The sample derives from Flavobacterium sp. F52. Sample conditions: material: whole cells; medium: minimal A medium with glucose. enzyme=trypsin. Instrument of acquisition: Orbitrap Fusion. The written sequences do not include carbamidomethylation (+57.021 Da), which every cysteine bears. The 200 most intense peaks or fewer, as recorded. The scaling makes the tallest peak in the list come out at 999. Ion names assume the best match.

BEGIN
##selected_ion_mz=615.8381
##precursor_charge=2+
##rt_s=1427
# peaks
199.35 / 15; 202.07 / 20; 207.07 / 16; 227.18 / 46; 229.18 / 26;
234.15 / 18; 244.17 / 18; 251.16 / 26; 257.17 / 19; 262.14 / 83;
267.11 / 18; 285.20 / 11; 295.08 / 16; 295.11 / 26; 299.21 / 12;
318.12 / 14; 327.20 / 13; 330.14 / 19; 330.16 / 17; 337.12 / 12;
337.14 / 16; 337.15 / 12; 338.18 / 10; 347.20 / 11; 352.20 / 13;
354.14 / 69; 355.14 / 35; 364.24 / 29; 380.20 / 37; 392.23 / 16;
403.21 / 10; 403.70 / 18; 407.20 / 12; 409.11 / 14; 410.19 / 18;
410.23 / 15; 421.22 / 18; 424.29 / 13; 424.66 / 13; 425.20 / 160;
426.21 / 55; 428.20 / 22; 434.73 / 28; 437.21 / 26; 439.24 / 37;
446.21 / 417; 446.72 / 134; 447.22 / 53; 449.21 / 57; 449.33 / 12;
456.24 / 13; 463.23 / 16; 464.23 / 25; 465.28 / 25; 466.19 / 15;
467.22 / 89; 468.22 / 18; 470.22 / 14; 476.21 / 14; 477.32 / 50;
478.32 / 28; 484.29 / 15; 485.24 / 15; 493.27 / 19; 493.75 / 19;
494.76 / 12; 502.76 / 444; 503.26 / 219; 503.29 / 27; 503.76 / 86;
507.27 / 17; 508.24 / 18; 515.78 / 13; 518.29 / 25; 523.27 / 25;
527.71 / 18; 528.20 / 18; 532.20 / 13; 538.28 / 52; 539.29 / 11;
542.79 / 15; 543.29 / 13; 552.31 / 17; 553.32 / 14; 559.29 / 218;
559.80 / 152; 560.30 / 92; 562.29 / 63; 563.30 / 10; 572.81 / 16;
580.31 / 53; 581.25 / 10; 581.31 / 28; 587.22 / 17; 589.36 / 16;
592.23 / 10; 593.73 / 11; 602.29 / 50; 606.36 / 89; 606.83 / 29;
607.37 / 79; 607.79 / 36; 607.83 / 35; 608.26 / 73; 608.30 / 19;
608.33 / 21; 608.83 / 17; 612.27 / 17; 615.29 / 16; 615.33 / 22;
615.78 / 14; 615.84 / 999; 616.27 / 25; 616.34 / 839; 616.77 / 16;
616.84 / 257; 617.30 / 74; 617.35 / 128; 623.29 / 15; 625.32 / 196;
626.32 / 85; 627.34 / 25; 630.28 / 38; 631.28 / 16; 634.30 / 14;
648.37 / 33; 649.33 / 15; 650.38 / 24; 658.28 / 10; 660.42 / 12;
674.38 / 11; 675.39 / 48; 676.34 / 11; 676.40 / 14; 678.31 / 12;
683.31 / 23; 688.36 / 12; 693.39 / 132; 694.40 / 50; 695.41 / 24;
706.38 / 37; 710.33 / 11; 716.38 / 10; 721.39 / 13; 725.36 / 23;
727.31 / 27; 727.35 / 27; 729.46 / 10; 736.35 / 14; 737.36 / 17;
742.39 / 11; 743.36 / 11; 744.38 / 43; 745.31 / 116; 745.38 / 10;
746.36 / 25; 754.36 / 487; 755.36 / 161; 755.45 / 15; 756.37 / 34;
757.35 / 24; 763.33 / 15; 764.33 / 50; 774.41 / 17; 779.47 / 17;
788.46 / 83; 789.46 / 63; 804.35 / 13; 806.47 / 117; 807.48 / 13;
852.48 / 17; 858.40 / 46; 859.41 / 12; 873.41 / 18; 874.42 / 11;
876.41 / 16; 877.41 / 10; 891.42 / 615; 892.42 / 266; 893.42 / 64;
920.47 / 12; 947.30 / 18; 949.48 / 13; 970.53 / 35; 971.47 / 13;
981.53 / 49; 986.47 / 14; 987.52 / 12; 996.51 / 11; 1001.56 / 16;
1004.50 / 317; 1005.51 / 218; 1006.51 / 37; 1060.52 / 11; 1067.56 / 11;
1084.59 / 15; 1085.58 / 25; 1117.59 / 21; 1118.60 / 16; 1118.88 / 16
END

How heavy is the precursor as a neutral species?
1229.662 Da, which is the difference m/z − 1.00728 multiplied by 2.

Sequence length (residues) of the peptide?
The peptide has 10 residues.

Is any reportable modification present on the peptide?
No modifications to list.

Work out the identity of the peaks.
ion	m/z
y2	262.14
int. HE	267.11
b6²⁺	347.20
int. HES	354.14
int. HES+i	355.14
y3-H2O	407.20
y3	425.20
y3+i	426.21
y7-H2O²⁺	437.21
y7²⁺	446.21
y7²⁺+i	446.72
y7²⁺+2i	447.22
int. IHES	467.22
int. IHES+i	468.22
b4	477.32
y8-H2O²⁺	493.75
y8²⁺	502.76
y8²⁺+i	503.26
y8²⁺+2i	503.76
y4	538.28
y4+i	539.29
b9²⁺	542.79
y9²⁺	559.29
y9²⁺+i	559.80
y9²⁺+2i	560.30
b5	606.36
precursor-H2O²⁺	606.83
precursor²⁺	615.84
precursor²⁺+i	616.34
precursor²⁺+2i	616.84
precursor²⁺+3i	617.35
y5	625.32
y5+i	626.32
b6-H2O	675.39
b6	693.39
b6+i	694.40
b6+2i	695.41
y6-H2O	736.35
y6	754.36
y6+i	755.36
y6+2i	756.37
b7-H2O	788.46
b7	806.47
b7+i	807.48
y7-H2O	873.41
y7-H2O+i	874.42
y7	891.42
y7+i	892.42
y7+2i	893.42
y8	1004.50
y8+i	1005.51
y8+2i	1006.51
y9	1117.59
y9+i	1118.60

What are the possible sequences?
{"LIIHESIYDK": "99%"}

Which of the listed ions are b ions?
b4, b5, b6, b7 and b9.

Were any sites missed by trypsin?
No missed sites.

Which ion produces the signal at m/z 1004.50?
m/z 1004.50 corresponds to y8, i.e. the last 8 residues (IHESIYDK), charge 1+.

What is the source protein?
aldehyde dehydrogenase (NAD(+)) (gabD_2, A0AAC9D4R8, Flavobacterium anhuiense), residues 309 to 318; number of other genes with the same peptide: 4.